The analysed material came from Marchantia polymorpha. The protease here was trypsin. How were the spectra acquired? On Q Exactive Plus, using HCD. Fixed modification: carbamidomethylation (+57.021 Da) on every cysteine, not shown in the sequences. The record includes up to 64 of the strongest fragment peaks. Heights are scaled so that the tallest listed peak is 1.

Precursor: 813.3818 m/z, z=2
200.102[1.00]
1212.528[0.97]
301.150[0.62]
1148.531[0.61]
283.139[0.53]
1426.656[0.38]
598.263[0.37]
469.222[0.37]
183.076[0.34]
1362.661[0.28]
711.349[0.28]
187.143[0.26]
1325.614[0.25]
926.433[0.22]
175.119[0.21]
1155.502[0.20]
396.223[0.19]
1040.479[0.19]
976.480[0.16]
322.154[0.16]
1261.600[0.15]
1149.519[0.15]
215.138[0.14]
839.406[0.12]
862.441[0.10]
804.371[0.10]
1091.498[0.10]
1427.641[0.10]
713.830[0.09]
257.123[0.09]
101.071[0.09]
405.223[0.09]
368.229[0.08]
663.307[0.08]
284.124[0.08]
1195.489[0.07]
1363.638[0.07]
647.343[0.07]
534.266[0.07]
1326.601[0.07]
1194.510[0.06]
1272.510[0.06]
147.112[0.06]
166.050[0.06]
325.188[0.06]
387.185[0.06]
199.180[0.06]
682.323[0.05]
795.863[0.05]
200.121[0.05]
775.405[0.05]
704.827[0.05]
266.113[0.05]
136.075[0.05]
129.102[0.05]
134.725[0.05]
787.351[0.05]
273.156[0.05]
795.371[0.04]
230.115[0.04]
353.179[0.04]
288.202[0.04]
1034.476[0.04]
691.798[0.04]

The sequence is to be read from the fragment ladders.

For precursor m/z 813.3818 and charge 2+: neutral mass 1624.749 Da.

y series read C-terminus first; origin at water plus a proton (19.018):
y1 175.119: +156.101 = R
y2 322.154: +147.035 = M(+15.99)
y3 469.222: +147.068 = F
y4 598.263: +129.041 = E
y5 711.349: +113.086 = L/I
y6 839.406: +128.057 = Q
y7 926.433: +87.027 = S
y8 1040.479: +114.046 = N
y9 1155.502: +115.023 = D
y10 1212.528: +57.026 = G
y11 1325.614: +113.086 = L/I
y12 1426.656: +101.042 = T
Step from the final y ion to the whole peptide (MH+): 199.10 = a gap, perhaps A + Q

From a start of one proton (1.007), the b ions read from the N-terminal end:
b2 200.102: +199.095 = a gap, perhaps A + Q
b3 301.150: +101.048 = T
b 787.351: +486.201 = a gap of unknown composition

That gives <199.095>TLGDNSQLEFM[+15.9949]R; these steps do not settle the rest. Each L may be isoleucine.

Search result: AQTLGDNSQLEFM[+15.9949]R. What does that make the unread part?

The gap of 199.095 is AQ, calculated 199.096.
Calculated mass 1624.752 Da; observed 1624.749 Da.

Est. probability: 99%
Interpreted peaks: immonium Q at 101.071; y(1) at 175.119; b(2)-NH3 at 183.076; internal-TL-CO at 187.143; b(2) at 200.102; internal-TL at 215.138; internal-QT at 230.115; a(3) at 273.156; b(3)-H2O at 283.139; b(3)-NH3 at 284.124; b(3) at 301.150; y(2) at 322.154; internal-TLGD at 387.185; b(4)-H2O at 396.223; y(3)-CH4SO at 405.223; y(3) at 469.222; y(4)-CH4SO at 534.266; y(4) at 598.263; y(11) 2+ at 663.307; b(7)-H2O at 682.323; y(12)-H2O 2+ at 704.827; y(5) at 711.349; y(12) 2+ at 713.830; y(6)-CH4SO at 775.405; b(8) at 787.351; precursor-H2O 2+ at 804.371; y(6) at 839.406; y(7)-CH4SO at 862.441; y(7) at 926.433; y(8)-CH4SO at 976.480; y(8) at 1040.479; y(10)-CH4SO at 1148.531; y(9) at 1155.502; y(10)-H2O at 1194.510; y(10)-NH3 at 1195.489; y(10) at 1212.528; y(11) at 1325.614; y(12)-CH4SO at 1362.661; y(12) at 1426.656